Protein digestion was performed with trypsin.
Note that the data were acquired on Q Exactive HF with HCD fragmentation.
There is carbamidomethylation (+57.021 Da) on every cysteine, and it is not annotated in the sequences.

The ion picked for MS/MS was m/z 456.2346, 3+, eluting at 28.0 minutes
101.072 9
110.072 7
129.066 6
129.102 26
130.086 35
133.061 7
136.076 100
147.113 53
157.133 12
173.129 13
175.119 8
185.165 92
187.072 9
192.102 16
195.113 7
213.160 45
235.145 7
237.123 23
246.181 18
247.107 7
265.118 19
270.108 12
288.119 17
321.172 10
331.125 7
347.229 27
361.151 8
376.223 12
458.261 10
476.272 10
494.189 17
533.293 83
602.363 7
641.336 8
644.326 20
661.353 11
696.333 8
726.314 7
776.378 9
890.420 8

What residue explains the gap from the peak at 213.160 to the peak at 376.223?
That is a gap of 163.063, so it matches tyrosine (Y) (residue mass 163.063).

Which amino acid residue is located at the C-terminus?
Lysine [K].

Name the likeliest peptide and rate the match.
LVYTNDQGETVK (prob. 99%)

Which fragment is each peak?
147.113 = y1, 246.181 = y2, 347.229 = y3, 476.272 = y4, 533.293 = y5, 661.353 = y6, 776.378 = y7, 890.420 = y8, 213.160 = b2, 376.223 = b3, 129.102 = y1-H2O, 130.086 = y1-NH3, 458.261 = y4-H2O, 644.326 = y6-NH3, 185.165 = a2, 187.072 = internal GE, 237.123 = internal YT-CO, 247.107 = internal YT-H2O, 265.118 = internal YT, 270.108 = internal GET-H2O, 288.119 = internal GET, 331.125 = internal TND, 494.189 = internal YTND, 101.072 = immonium Q, 136.076 = immonium Y

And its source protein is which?
Ferredoxin--NADP reductase, leaf isozyme 2, chloroplastic (LFNR2, Q8W493, Arabidopsis thaliana), residues 173 to 184; number of other genes with the same peptide: 2.

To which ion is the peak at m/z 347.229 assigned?
m/z 347.229 represents y3, namely the last 3 residues (TVK), charge 1+.